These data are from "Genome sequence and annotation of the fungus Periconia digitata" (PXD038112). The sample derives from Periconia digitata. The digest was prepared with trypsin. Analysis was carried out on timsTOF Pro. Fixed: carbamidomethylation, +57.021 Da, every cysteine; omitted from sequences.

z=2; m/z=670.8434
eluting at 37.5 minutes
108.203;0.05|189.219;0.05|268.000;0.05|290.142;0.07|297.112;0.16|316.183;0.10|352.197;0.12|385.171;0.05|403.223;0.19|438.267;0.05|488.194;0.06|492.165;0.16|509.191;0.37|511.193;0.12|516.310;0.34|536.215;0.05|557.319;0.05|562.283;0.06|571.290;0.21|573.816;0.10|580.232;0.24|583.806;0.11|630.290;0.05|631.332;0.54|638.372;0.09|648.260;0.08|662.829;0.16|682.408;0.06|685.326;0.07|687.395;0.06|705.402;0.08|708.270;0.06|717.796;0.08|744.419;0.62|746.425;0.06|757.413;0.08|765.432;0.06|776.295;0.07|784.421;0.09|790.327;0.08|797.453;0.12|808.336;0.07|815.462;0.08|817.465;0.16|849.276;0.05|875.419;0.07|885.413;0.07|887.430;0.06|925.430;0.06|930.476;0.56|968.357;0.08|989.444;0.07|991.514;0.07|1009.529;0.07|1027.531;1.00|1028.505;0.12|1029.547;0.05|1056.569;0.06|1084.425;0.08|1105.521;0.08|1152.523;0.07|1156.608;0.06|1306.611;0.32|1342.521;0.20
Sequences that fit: {"QANPDALDLLDR": "99%"}
PTMs: none
Precursor error: -0.7 ppm
Explained intensity: 54%
Backbone bonds with an ion: 9 of 11
From protein: mitogen-activated protein kinase (PDIGIT_LOCUS15601, A0A9W4XS95)
Organism: Periconia digitata
Neutral mass: 1339.672 Da
Order taken from the database: Q1-A2, D11-R12
Peak assignments:
- y2, 290.142
- y3, 403.223
- y4, 516.310
- y5, 631.332
- y6, 744.419
- y7, 815.462
- y8, 930.476
- y9, 1027.531
- y10++, 571.290
- y7-H2O, 797.453
- y9-H2O, 1009.529
- y10-H2O++, 562.283
- b3-NH3, 297.112
- b5-NH3, 509.191
- b6-NH3, 580.232
- b8-NH3, 808.336